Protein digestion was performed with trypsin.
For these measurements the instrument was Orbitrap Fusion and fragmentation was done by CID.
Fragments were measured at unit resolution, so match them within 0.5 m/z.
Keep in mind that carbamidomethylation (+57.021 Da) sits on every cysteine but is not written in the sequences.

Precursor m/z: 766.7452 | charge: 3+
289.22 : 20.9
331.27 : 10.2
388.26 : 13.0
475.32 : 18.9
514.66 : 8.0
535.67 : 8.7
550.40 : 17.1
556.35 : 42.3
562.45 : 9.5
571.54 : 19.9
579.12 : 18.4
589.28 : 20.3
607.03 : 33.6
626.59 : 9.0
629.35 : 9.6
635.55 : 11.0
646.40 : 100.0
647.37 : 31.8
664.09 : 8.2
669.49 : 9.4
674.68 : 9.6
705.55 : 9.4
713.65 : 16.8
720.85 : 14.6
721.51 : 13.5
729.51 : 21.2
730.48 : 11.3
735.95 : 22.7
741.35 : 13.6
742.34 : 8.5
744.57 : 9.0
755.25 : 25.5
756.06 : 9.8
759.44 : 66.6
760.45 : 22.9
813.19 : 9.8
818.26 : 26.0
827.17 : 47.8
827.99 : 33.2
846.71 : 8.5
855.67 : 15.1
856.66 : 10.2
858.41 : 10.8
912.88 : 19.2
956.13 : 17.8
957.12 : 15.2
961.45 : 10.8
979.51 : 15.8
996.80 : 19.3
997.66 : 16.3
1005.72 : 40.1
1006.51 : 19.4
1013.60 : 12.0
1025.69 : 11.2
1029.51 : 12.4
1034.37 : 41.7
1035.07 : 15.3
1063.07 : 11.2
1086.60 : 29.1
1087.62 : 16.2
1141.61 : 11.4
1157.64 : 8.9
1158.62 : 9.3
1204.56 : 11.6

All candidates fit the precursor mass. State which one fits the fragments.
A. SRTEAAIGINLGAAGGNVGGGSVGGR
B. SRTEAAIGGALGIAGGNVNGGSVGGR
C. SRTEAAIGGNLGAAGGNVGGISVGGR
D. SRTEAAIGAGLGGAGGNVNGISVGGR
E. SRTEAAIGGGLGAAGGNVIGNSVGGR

Answer: E, SRTEAAIGGGLGAAGGNVIGNSVGGR.

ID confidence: 0.99
Peak assignments:
- y7, 646.40
- y8, 759.44
- b19++, 827.17
- b24++, 1034.37
- b23++, 1005.72
- b14++, 607.03
- y7 isotope, 647.37
- y12, 1086.60
- y8 isotope, 760.45
- b7, 729.51
- y3, 289.22
- y6, 589.28
- b13++, 571.54
- y5, 475.32
- b22++, 956.13
- y12 isotope, 1087.62
- b20++, 855.67
- b17++, 720.85
- y4, 388.26
- y11, 1029.51
- b11, 1013.60
- b13, 1141.61
- b7 isotope, 730.48
- b15++, 635.55
- y9, 858.41
- y7-NH3, 629.35
- b13-H2O++, 562.45
- y13, 1157.64
- b16++, 664.09